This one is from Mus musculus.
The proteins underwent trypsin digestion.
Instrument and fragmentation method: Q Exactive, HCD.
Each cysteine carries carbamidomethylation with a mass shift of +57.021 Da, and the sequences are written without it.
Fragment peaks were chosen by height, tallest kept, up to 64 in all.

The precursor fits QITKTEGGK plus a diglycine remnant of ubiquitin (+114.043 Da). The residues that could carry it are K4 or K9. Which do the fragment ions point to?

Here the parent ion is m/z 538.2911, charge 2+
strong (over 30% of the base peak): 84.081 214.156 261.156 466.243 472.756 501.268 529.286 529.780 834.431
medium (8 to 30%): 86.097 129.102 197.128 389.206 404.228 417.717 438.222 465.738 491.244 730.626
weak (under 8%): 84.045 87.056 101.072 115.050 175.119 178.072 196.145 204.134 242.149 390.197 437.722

Ion evidence (y2 at 204.134, y4 at 390.197 and y5 at 491.244) fits K4, not K9. QITK(gg)TEGGK, with K4 as the site.

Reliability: confident
Labelled peaks: 84.045 [imm(E-H2O)], 84.081 [imm(K-NH3)], 86.097 [imm(L/I)], 87.056 [internal GG-CO], 101.072 [a1], 115.050 [internal GG], 129.102 [y1-H2O], 204.134 [y2], 214.156 [a2], 242.149 [b2], 261.156 [y3], 390.197 [y4], 417.717 [y7²⁺], 491.244 [y5], 529.286 [prec-H2O²⁺], 529.780 [prec-NH3²⁺], 834.431 [y7]